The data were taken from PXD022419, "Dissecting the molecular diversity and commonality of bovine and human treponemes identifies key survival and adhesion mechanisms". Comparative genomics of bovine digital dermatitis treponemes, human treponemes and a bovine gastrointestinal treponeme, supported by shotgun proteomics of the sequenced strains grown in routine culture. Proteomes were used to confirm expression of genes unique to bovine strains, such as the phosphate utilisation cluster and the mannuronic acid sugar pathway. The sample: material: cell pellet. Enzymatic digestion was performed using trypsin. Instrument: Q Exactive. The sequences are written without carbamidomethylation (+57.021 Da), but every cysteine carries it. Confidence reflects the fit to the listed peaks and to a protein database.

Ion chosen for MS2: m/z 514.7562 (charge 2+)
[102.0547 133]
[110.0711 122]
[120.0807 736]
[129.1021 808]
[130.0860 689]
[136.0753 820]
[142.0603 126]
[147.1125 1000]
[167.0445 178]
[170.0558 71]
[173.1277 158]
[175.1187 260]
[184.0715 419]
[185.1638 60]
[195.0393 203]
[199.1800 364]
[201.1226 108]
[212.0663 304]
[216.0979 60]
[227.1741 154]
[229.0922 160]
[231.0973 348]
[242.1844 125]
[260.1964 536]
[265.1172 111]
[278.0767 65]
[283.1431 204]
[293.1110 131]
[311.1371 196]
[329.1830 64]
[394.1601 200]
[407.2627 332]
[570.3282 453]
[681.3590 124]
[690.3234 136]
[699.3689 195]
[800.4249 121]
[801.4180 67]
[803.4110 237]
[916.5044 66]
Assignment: NNTEYFLK
Assignment confidence: confident
Runners-up: n/a
PTMs: none | Chemical formula: C47H69N11O15 | Precursor error: +0.4 ppm | Intensity explained: 73% | Bond coverage: 6 of 7 | Protein match: Methyl-accepting chemotaxis protein (HMPREF9195_02352, A0AA87TDW5) | Measured neutral mass: 1027.498 Da | Order not fixed by the main ion series: none
Annotation: imm E (102.0547); imm F (120.0807); y_1-H2O (129.1021); y_1-NH3 (130.0860); imm Y (136.0753); y_1 (147.1125); b_2-NH3 (212.0663); internal NT (216.0979); b_2 (229.0922); internal TE (231.0973); y_2-H2O (242.1844); y_2 (260.1964); internal EY-CO (265.1172); internal YF-CO (283.1431); internal EY (293.1110); internal YF (311.1371); internal TEY (394.1601); y_3 (407.2627); y_4 (570.3282); y_5-H2O (681.3590); y_5 (699.3689); y_6 (800.4249)